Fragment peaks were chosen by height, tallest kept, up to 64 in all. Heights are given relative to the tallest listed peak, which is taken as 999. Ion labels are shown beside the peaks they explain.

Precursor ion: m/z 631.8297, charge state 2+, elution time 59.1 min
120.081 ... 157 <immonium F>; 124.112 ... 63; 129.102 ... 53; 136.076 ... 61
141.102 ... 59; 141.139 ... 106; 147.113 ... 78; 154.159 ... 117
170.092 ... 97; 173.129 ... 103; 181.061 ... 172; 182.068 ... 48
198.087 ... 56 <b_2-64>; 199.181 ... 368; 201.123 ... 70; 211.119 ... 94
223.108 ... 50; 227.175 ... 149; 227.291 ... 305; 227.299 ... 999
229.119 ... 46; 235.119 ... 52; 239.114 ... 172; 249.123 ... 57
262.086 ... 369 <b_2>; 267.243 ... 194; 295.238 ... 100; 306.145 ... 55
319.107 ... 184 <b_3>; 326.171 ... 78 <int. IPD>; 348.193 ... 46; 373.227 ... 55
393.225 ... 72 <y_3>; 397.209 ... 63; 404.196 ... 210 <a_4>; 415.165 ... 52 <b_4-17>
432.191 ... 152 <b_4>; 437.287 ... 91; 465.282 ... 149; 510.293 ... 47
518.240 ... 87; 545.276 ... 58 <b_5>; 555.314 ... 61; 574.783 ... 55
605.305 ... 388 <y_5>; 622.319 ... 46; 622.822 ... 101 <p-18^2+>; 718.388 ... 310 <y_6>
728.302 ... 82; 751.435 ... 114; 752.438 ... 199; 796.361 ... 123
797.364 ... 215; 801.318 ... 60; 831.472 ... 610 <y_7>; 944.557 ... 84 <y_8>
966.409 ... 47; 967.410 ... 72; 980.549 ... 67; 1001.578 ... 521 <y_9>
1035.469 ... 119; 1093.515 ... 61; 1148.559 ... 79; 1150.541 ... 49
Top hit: NM[+15.9949]GIIIPDFAR 0.99
PTMs: oxidation on M2
Chemical formula: C56H91N15O16S
Mass error: -3.2 ppm
Cleavages seen: 6 of 10
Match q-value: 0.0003
Protein: Apolipoprotein B-100 (APOB, P04114)
Neutral mass: 1261.645 Da
Order taken from the database: N1-M2, P7-D8, F9-R11

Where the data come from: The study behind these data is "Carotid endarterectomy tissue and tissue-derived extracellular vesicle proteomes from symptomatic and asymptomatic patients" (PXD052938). Sample species: Homo sapiens. Carotid endarterectomy specimens from symptomatic and asymptomatic patients were dissected into the maximally diseased plaque zone and adjacent marginal zones. Extracellular vesicles were isolated from each region and profiled by label-free proteomics alongside a subset of intact tissues. The aim is to see how the plaque vesicle proteome differs by symptom status and tissue region. The digestion used trypsin. These are HCD spectra acquired on Orbitrap Exploris 480.